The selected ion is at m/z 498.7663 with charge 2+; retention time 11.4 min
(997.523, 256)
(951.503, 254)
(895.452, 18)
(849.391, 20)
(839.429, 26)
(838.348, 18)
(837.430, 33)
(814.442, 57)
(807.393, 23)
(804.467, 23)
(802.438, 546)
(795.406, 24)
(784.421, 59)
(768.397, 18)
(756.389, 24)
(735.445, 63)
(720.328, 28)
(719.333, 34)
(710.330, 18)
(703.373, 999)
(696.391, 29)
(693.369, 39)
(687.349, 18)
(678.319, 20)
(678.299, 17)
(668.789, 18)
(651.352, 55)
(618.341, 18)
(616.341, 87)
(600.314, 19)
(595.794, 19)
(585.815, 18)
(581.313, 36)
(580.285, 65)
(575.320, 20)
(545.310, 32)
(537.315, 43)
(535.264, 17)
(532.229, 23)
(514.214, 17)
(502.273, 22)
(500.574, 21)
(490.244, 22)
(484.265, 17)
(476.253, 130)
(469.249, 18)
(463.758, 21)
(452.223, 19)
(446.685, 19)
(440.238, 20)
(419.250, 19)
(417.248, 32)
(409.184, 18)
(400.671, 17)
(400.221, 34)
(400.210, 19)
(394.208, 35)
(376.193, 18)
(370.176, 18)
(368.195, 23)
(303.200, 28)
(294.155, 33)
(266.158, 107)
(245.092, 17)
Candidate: H(cam)VSAQLER
Estimated probability: 65%
Other possibilities: (cam)-HVSAQLER (25%)
These differ only in where the modification sits.
Marked peaks for the first candidate: y6 = 703.373, y7 = 802.438, a2 = 266.158, y5 = 616.341, b5 = 580.285, y7-H2O = 784.421, b6 = 693.369, y3-NH3 = 400.221, b2 = 294.155, y3 = 417.248, y4 = 545.310, precursor-NH3²⁺ = 490.244, b4 = 452.223

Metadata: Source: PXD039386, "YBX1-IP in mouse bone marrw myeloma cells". Species sampled: Mus musculus. Proteins interacting with YBX1 were immunoprecipitated from total lysate of mouse bone marrow myeloma cells using a YBX1 antibody and identified by mass spectrometry. The sample: material: bone marrow myeloma cells; treatment: immunoprecipitation with anti-YBX1 antibody; extract: YBX1 immunoprecipitate, in-gel trypsin digest. Proteolysis: trypsin. Spectra from Q Exactive HF, fragmentation method CID.